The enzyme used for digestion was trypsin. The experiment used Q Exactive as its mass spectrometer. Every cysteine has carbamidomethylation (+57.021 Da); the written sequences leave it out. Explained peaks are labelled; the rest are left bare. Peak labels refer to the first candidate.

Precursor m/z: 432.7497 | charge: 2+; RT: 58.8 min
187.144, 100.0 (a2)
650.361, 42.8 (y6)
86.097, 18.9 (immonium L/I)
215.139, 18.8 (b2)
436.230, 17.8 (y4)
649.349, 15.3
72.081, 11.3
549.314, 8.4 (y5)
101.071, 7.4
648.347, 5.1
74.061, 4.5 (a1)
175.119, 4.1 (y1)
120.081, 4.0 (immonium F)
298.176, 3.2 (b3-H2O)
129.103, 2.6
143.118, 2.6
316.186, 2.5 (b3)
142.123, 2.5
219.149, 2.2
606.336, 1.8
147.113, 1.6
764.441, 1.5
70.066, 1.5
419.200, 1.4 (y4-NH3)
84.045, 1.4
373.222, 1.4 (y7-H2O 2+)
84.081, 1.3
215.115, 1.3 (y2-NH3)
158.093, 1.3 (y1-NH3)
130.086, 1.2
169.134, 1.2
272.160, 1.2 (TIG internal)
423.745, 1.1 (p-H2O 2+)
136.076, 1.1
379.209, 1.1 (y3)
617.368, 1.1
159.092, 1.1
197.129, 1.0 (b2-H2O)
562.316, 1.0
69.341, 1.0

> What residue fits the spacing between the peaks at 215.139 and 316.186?
They sit 101.047 apart, and that matches threonine (T) (residue mass 101.048).

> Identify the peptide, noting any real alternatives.
1. TITIGFGR (0.99)

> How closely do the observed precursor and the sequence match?
-1.9 ppm, based on a calculated m/z of 432.7505.

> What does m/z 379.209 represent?
Peak at m/z 379.209, assigned y3: the last 3 residues (FGR), charge 1+.